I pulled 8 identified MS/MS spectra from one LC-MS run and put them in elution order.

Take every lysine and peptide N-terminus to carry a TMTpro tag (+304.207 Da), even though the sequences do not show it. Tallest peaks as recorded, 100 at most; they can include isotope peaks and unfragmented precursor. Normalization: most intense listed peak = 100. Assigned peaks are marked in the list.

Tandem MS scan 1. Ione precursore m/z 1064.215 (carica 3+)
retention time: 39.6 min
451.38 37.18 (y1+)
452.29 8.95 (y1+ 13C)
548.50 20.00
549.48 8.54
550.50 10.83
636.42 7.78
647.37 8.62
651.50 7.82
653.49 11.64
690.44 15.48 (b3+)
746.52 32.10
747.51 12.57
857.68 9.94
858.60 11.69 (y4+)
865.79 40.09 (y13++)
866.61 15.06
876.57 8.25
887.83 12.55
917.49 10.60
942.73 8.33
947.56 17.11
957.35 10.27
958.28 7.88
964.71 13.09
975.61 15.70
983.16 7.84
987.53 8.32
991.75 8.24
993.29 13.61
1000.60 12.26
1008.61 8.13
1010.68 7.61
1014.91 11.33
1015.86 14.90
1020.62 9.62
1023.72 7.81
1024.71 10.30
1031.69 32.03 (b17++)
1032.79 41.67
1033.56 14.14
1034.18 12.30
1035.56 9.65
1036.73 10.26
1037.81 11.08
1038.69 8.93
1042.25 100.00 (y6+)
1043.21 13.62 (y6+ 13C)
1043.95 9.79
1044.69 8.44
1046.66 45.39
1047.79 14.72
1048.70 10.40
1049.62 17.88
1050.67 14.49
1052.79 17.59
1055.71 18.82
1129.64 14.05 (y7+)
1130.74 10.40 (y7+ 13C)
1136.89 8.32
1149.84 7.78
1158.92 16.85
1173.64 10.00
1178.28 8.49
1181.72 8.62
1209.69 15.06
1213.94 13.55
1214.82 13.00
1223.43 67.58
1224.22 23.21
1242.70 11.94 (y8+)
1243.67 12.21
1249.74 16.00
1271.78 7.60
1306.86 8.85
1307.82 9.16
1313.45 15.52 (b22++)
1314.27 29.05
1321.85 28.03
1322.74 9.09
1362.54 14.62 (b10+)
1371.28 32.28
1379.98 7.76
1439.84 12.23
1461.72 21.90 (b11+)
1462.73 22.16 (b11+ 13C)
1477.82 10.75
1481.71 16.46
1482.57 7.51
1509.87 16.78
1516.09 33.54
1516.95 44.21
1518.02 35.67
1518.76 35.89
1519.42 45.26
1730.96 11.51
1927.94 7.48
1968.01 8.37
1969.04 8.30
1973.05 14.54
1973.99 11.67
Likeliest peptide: QEQATEENAGVPVGPHLSLAYEDK
How sure: 0.90
Other contenders: none close
Mods: only the fixed ones
Theoretical neutral mass: 3189.6439 Da
Cleavages seen: 9 of 23

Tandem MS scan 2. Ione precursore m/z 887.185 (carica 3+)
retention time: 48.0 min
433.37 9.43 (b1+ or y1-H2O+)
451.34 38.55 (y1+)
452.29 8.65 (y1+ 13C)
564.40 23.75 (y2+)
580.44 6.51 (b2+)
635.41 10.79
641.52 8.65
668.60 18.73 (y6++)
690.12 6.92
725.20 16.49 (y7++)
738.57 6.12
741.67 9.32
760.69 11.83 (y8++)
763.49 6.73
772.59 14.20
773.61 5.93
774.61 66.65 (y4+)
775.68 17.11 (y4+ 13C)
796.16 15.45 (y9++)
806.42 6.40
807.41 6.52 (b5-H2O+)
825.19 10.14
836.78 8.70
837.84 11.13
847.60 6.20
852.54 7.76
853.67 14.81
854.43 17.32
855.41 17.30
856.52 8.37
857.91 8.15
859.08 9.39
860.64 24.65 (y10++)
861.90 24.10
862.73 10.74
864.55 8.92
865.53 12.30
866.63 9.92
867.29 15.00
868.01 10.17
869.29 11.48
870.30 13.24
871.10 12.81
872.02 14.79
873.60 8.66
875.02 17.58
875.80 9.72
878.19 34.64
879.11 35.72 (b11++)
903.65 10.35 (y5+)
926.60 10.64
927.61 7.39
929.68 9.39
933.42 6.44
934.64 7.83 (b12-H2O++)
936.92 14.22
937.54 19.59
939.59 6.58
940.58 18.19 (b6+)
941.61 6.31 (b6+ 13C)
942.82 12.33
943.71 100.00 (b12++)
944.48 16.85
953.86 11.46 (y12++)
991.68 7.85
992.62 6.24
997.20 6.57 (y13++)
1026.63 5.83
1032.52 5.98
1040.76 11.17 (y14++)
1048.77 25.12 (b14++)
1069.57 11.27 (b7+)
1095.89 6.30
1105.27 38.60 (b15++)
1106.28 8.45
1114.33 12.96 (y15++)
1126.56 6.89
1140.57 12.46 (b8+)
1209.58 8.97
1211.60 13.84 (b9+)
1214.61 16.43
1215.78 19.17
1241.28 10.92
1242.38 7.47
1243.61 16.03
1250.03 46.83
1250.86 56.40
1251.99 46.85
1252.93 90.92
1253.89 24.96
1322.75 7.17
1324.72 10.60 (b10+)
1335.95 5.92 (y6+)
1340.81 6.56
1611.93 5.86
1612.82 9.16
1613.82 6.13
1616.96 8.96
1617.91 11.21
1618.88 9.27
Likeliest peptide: QFSSADEAALKEPIIK
How sure: 0.99
Other contenders: none close
Mods: only the fixed ones
Theoretical neutral mass: 2658.5414 Da
Cleavages seen: 13 of 15

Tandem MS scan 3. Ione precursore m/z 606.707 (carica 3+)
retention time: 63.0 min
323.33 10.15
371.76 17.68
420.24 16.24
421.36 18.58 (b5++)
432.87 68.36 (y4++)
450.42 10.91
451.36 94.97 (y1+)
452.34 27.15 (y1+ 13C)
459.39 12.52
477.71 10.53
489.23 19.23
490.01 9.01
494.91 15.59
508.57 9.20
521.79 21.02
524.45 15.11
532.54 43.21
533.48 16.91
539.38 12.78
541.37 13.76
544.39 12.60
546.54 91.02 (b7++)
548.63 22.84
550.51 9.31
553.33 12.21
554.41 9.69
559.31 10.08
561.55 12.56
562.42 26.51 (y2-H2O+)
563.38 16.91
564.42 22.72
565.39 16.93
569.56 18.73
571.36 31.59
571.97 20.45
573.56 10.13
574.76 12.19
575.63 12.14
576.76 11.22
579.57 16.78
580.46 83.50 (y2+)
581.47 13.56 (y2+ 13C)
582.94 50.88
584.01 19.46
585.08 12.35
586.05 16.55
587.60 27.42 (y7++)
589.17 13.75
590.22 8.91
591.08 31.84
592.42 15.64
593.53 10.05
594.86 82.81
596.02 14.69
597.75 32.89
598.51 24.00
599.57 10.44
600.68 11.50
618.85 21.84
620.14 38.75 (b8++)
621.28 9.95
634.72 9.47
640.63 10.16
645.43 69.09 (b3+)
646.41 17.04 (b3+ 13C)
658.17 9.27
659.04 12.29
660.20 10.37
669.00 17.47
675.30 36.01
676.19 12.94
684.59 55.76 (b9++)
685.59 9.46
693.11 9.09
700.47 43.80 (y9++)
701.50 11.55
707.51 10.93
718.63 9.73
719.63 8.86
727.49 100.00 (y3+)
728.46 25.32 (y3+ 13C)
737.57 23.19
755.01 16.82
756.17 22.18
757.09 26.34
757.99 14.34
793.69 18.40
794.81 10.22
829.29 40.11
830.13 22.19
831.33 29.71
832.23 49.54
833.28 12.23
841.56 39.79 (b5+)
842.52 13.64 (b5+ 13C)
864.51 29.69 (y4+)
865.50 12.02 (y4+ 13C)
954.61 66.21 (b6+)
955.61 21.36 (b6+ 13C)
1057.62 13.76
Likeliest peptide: NLLPVLHFEK
How sure: 0.99
Other contenders: none close
Mods: only the fixed ones
Theoretical neutral mass: 1817.1060 Da
Cleavages seen: 7 of 9

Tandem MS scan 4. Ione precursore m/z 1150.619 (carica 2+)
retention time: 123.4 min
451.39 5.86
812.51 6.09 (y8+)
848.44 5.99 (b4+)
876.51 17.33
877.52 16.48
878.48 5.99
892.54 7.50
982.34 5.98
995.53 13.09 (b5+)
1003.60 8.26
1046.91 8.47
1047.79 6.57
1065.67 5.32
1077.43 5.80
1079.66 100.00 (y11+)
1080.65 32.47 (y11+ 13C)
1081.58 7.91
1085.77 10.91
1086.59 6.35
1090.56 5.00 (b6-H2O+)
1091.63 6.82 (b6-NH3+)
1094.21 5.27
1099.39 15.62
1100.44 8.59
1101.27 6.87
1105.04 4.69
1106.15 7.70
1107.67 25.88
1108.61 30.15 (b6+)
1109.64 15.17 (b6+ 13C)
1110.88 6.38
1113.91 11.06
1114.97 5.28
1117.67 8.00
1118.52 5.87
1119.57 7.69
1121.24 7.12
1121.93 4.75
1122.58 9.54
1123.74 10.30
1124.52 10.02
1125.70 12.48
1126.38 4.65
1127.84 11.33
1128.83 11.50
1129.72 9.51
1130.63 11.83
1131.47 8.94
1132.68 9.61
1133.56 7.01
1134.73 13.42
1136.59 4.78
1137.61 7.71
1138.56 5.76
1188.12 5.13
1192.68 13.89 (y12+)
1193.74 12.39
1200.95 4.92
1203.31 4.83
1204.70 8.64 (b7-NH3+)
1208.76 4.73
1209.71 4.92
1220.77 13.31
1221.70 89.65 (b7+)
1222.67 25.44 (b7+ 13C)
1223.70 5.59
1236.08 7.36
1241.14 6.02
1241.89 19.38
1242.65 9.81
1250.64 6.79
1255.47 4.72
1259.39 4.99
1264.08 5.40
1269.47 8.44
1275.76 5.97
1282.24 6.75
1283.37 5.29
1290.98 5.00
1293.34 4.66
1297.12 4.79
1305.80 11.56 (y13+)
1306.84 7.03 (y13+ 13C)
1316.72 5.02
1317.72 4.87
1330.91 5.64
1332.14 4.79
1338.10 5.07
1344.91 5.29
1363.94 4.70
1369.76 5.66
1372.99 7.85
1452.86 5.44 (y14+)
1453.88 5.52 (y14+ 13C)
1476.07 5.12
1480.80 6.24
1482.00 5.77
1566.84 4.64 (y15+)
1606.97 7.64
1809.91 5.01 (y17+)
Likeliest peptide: WENNFLIPGLASGPPDLR
How sure: 0.90
Other contenders: none close
Mods: only the fixed ones
Theoretical neutral mass: 2299.2286 Da
Cleavages seen: 7 of 17

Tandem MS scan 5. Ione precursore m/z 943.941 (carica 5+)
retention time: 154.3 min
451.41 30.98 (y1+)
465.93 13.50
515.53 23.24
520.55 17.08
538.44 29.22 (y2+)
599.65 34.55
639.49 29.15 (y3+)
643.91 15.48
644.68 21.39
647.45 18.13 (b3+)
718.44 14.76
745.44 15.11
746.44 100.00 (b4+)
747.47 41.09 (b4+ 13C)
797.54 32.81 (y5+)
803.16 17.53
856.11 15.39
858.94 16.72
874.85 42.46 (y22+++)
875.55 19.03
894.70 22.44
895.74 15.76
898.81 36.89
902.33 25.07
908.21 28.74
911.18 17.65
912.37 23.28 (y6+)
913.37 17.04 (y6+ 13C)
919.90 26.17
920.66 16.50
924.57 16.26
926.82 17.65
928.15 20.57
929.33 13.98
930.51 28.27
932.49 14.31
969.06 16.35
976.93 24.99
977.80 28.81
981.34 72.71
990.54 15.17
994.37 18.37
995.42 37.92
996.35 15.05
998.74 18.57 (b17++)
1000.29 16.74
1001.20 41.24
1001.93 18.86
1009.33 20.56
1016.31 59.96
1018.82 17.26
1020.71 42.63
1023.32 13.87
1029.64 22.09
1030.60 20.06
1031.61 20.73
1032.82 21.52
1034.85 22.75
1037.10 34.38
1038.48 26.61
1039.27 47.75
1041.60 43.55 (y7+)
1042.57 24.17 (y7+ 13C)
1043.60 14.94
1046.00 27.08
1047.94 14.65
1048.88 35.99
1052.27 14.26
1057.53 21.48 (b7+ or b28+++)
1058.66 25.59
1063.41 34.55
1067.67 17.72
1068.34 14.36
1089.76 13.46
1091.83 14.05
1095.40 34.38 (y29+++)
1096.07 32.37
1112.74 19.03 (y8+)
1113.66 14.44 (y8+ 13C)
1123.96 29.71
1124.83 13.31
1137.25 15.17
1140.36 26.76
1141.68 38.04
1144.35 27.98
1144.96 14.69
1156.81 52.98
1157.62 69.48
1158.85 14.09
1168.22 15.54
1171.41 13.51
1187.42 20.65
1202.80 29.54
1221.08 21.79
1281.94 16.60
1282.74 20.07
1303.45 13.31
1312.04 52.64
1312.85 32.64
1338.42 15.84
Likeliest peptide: QVDVPTLTGAFGILAAHVPTLQVLRPGLVVVHAEDGTTSK
How sure: 0.99
Other contenders: none close
Mods: only the fixed ones
Theoretical neutral mass: 4714.6671 Da
Cleavages seen: 12 of 39

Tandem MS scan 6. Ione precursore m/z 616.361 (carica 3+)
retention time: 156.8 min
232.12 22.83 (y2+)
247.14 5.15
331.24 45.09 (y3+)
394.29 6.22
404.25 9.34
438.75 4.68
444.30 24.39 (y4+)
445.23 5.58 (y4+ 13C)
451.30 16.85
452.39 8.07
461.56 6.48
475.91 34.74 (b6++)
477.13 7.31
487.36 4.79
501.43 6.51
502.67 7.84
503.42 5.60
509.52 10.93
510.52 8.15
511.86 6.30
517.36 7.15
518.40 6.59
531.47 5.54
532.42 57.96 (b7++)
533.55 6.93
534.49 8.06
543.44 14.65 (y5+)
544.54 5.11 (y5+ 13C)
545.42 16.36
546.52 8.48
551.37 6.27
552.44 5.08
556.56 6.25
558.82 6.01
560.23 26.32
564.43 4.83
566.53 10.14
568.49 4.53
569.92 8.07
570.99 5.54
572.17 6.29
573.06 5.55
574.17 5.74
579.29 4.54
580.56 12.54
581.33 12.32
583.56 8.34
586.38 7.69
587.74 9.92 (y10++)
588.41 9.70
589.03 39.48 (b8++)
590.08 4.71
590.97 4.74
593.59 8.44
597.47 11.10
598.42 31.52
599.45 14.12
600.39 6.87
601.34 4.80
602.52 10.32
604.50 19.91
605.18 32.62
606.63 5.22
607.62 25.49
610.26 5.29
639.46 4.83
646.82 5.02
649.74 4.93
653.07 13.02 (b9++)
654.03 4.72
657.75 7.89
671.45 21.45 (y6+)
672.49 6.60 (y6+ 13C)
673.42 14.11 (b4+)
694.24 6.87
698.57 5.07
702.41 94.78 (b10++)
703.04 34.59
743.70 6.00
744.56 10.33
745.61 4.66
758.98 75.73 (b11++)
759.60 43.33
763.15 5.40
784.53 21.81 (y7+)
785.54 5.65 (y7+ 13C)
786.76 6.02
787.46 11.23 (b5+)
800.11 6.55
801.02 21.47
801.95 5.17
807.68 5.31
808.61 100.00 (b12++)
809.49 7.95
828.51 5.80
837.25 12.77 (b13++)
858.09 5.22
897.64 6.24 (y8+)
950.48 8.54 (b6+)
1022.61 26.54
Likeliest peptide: GDPVNYILQVLVGR
How sure: 0.90
Other contenders: none close
Mods: only the fixed ones
Theoretical neutral mass: 1846.0637 Da
Cleavages seen: 10 of 13

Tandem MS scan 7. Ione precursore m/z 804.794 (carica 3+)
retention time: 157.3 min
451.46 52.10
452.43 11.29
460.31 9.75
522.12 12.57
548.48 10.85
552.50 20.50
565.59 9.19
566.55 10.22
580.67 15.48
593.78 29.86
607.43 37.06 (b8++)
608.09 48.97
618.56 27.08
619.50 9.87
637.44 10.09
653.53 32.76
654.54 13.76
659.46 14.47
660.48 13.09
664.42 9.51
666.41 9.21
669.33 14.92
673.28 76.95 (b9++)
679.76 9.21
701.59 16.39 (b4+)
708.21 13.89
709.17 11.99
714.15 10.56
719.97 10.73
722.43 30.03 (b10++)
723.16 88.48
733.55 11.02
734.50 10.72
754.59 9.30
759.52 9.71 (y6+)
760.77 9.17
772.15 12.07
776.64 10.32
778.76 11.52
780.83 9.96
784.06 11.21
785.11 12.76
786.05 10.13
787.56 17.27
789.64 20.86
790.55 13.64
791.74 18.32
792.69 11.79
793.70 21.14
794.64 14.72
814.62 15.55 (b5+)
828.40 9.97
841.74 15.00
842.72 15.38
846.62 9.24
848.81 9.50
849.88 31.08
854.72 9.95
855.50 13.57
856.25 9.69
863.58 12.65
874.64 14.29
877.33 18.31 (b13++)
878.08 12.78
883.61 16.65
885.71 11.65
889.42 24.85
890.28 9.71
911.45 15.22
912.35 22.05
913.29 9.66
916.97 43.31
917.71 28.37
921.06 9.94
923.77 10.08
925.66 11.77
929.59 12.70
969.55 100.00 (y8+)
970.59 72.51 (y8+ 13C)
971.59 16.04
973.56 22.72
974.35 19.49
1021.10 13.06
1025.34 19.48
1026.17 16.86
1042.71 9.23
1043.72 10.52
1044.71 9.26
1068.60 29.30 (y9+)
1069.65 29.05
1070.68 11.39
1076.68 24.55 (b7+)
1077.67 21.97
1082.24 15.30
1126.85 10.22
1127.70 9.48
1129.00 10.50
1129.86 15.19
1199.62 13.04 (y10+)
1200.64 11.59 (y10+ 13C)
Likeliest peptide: LGLILFDHMVPLVEEINR
How sure: 0.95
Other contenders: none close
Mods: only the fixed ones
Theoretical neutral mass: 2411.3571 Da
Cleavages seen: 8 of 17

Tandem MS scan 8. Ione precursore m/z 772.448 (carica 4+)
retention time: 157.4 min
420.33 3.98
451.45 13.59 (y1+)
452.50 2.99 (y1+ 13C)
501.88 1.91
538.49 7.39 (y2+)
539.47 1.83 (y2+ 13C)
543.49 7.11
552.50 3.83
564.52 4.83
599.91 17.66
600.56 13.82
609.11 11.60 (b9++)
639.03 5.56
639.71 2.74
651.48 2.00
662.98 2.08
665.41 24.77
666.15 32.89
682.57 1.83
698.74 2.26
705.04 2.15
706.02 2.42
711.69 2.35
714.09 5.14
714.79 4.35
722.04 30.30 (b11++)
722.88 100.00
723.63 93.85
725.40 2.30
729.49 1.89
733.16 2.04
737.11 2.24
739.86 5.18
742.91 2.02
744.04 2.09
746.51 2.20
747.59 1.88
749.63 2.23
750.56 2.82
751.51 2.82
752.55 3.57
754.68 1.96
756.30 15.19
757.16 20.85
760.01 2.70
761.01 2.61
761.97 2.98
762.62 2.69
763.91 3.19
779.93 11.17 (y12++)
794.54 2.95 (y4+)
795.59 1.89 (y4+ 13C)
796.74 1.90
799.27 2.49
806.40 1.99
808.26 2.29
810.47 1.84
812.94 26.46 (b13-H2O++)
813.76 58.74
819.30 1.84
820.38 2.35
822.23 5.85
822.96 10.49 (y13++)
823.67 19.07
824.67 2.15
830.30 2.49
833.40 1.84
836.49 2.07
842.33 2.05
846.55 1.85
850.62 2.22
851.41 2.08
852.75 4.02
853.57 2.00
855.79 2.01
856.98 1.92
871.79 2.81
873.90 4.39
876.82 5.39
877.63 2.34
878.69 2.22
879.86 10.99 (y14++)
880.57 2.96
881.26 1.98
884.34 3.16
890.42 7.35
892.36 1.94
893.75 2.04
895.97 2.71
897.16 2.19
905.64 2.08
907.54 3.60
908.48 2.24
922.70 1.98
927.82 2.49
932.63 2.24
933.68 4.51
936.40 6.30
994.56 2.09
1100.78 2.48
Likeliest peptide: NAAQELATLLLSLPAPASVQQQSK
How sure: 0.90
Other contenders: none close
Mods: only the fixed ones
Theoretical neutral mass: 3085.7632 Da
Cleavages seen: 7 of 23

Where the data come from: Organism(s): Homo sapiens. HEK293T cells were subjected to Torin1 treatment or withdrawal of single amino acids, and newly synthesized proteins were labelled with azidohomoalanine, enriched on streptavidin and quantified by TMTpro 16plex. Experimental condition: strain: HEK293T; material: cultured cells; extract: AHA-labelled newly synthesized proteins, streptavidin enrichment. Peptides were generated by digestion with trypsin. MS2 spectra: CID, acquired on Orbitrap Fusion Lumos. Fragment tolerance: 0.5 m/z.